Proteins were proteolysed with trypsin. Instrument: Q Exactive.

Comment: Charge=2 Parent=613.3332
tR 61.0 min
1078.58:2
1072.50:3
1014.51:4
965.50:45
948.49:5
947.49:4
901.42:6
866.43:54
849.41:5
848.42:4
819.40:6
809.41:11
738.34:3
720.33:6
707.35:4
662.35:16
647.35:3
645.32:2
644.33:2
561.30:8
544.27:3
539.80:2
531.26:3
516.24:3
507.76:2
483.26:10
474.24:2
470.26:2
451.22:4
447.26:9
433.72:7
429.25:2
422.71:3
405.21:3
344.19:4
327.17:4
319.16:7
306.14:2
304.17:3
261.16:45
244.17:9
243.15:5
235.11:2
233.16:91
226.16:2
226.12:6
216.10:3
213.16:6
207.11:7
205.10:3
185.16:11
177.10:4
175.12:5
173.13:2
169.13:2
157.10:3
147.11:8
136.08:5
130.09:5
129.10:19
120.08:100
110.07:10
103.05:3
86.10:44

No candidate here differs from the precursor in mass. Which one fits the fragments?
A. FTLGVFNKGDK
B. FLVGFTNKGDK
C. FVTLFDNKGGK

B, peptide FLVGFTNKGDK.

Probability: 0.99
Fragment ions: immonium L/I 86.10, immonium F 120.08, y(1)-H2O 129.10, y(1)-NH3 130.09, y(1) 147.11, int. VG 157.10, int. GF-CO 177.10, int. LV-CO 185.16, int. GF 205.10, int. LV 213.16, int. TN 216.10, a(2) 233.16, int. NK 243.15, b(2) 261.16, int. VGF 304.17, int. GFT 306.14, y(3) 319.16, int. TNK 344.19, y(7)^2 405.21, y(4)-H2O 429.25, y(8)^2 433.72, y(4) 447.26, y(9)^2 483.26, y(10)^2 539.80, y(5)-NH3 544.27, y(5) 561.30, y(6)-H2O 644.33, y(6)-NH3 645.32, b(6)-H2O 647.35, y(6) 662.35, y(7) 809.41, y(8)-H2O 848.42, y(8)-NH3 849.41, y(8) 866.43, b(9)-NH3 947.49, y(9)-NH3 948.49, y(9) 965.50, y(10) 1078.58